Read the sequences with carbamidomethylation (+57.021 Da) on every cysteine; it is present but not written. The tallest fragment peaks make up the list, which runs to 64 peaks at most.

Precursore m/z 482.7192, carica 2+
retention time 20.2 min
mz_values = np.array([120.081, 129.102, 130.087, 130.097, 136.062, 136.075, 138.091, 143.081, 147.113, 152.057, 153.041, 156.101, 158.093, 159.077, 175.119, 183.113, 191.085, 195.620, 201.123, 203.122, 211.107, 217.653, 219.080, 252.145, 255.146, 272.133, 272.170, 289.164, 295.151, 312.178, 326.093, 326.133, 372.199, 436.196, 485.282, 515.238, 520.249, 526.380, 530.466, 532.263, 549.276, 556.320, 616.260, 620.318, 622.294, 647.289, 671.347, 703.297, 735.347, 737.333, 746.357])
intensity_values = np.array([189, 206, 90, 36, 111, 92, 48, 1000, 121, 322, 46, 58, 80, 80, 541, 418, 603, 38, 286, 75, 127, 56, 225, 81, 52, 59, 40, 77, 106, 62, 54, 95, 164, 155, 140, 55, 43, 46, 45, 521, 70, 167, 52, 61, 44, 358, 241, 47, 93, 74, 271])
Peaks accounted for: imm(Y) (136.075), y1-NH3 (158.093), y1 (175.119), a2 (191.085), b2 (219.080), y2-NH3 (295.151), y2 (312.178), y4-NH3 (515.238), y4 (532.263), y5 (647.289), y6 (746.357)
Putative peptide: SMVDGYHR [almost certain]
PTMs: none
Calculated monoisotopic mass: 963.4233 Da
Intensity explained: 36%
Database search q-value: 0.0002
From protein: Oxidoreductase, cytochrome b subunit (PMI0066, B4EU03)
Species: Proteus mirabilis
Precursor neutral mass: 963.424 Da

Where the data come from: Species in the dataset: Candida albicans and Proteus mirabilis HI4320. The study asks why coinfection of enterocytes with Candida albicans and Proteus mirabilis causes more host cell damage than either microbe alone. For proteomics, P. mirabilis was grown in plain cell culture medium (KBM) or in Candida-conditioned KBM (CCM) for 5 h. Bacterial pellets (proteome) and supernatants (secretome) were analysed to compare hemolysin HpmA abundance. Conditions of this sample: strain: HI4320; medium: KBM cell culture medium; treatment: none (unconditioned medium); time: 5 h. Protein cleavage by trypsin. Data were collected on Q Exactive HF.